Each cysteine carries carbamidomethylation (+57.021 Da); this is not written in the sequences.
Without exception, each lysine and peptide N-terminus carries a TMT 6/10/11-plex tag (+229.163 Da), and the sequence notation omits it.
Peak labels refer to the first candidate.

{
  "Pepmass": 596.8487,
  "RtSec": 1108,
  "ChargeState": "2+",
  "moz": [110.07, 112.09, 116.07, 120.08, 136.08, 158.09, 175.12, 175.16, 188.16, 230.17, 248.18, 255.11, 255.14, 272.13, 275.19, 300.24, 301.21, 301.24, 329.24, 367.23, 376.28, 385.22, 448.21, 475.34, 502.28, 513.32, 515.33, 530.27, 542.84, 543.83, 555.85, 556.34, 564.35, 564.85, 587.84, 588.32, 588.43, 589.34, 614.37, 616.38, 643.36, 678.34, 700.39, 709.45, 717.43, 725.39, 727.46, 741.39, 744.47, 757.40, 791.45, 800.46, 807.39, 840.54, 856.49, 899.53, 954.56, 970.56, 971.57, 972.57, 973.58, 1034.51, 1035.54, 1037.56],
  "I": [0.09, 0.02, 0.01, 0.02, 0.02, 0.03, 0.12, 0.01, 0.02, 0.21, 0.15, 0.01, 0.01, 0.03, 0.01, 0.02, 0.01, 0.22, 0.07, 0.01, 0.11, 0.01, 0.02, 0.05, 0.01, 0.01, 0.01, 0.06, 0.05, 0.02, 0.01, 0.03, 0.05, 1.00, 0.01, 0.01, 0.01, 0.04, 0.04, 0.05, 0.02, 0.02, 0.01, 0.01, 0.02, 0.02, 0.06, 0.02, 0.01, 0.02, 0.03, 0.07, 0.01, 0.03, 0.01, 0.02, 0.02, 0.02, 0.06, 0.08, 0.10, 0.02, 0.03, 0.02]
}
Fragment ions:
- 112.09: imm(R-NH3)
- 158.09: y1-NH3
- 175.12: y1
- 230.17: whole tag
- 272.13: y2-NH3
- 301.24: a1
- 329.24: b1
- 385.22: y3-NH3
- 513.32: b3-CH4SO
- 515.33: y4
- 564.85: p-CH4SO^2
- 587.84: p-H2O^2
- 614.37: b4-CH4SO
- 616.38: y5
- 700.39: y6-NH3
- 717.43: y6
- 727.46: b5-CH4SO
- 791.45: b5
- 800.46: y7-CH4SO
- 840.54: b6-CH4SO
Possible identities:
1. VM(ox)TTLLNR (confidence 0.99)
Calculated mass: 1191.6848 Da
Precursor mass error: -1.7 ppm
Intensity explained: 59%
Order not fixed by the main ion series: L6-N7

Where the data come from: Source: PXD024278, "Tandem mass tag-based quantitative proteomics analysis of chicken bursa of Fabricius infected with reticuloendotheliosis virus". Sample origin: Gallus gallus. Sample conditions: strain: specific-pathogen-free chicken; material: bursa of Fabricius; fraction: 5. Cleaved with trypsin. Instrument: Q Exactive Plus (fragmentation by HCD).